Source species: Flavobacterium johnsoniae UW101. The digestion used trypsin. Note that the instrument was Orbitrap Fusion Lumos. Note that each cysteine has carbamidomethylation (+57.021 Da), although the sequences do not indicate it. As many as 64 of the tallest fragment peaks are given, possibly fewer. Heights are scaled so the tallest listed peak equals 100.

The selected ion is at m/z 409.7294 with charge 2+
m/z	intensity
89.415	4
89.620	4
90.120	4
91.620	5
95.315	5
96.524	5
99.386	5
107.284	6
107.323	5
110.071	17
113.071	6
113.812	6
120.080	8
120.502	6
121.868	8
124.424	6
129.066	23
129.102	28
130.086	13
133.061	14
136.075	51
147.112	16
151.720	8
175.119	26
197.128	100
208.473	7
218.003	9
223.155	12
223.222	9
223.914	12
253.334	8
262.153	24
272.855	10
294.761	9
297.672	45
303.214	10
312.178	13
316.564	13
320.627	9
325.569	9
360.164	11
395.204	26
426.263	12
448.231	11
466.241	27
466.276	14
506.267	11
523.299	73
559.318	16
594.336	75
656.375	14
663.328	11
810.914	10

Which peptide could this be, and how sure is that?
(-17.03)-QIAGYRK, almost certain, 99%

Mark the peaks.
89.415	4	none
89.620	4	none
90.120	4	none
91.620	5	none
95.315	5	none
96.524	5	none
99.386	5	none
107.284	6	none
107.323	5	none
110.071	17	none
113.071	6	none
113.812	6	none
120.080	8	none
120.502	6	none
121.868	8	none
124.424	6	none
129.066	23	AG internal
129.102	28	y1-H2O
130.086	13	y1-NH3
133.061	14	none
136.075	51	imm. Y
147.112	16	y1
151.720	8	none
175.119	26	none
197.128	100	a2
208.473	7	none
218.003	9	none
223.155	12	none
223.222	9	none
223.914	12	none
253.334	8	none
262.153	24	y4++
272.855	10	none
294.761	9	none
297.672	45	y5++
303.214	10	y2
312.178	13	none
316.564	13	none
320.627	9	none
325.569	9	none
360.164	11	none
395.204	26	none
426.263	12	none
448.231	11	AGYR internal
466.241	27	none
466.276	14	y3
506.267	11	y4-NH3
523.299	73	y4
559.318	16	none
594.336	75	y5
656.375	14	none
663.328	11	none
810.914	10	none

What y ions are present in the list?
y1, y2, y3, y4 and y5.

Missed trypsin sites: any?
Uncut after R6; total 1.